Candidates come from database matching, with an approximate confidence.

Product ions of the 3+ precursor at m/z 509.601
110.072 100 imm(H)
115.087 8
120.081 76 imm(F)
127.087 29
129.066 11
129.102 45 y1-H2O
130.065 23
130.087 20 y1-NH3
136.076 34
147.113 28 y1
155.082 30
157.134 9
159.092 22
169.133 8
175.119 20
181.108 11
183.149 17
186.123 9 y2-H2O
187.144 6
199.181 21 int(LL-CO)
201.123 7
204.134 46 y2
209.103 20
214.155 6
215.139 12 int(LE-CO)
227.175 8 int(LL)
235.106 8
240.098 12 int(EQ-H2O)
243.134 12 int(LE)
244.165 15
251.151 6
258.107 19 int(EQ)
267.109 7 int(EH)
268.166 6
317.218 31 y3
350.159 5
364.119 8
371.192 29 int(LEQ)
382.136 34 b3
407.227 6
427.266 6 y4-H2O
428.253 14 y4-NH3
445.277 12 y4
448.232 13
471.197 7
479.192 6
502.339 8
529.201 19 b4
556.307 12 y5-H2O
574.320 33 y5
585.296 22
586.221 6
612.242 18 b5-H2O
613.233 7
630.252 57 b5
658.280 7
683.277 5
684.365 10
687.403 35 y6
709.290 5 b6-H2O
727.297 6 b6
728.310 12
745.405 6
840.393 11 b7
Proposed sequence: DEHFTPLLEQIGK, 99%
Molecular formula: C69H107N17O22 | Theoretical neutral mass: 1525.7777 Da | Bonds covered: 10 of 12

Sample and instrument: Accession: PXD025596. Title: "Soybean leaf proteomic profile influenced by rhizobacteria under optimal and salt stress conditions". The sample analysed here came from Glycine max. Digestion was done with trypsin. MS used: Q Exactive HF.